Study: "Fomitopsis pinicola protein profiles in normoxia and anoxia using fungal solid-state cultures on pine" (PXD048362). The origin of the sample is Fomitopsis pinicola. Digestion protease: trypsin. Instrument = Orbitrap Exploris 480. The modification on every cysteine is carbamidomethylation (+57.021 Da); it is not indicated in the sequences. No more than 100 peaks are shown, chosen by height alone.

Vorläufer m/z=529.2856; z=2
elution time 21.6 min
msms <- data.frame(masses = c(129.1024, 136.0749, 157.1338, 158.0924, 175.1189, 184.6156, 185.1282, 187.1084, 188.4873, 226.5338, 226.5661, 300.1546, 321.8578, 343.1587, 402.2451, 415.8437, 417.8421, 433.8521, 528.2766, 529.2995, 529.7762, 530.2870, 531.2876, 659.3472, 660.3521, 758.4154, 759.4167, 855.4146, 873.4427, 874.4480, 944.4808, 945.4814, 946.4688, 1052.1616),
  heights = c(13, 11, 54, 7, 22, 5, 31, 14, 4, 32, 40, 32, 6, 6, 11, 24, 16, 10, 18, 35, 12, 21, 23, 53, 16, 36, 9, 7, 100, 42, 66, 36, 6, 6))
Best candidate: IADVQEQVR
Confidence: confident, 99%
Formula: C44H76N14O16
Monoisotopic mass: 1056.5564 Da
Bonds covered: 7 of 8
Precursor neutral mass: 1056.557 Da
Fragment matches:
157.13,a2
158.09,y1-17
175.12,y1
185.13,b2
300.15,b3
343.16,int DVQ
402.25,y3
531.29,y4
659.35,y5
660.35,y5+i
758.42,y6
759.42,y6+i
873.44,y7
874.45,y7+i
944.48,y8
945.48,y8+i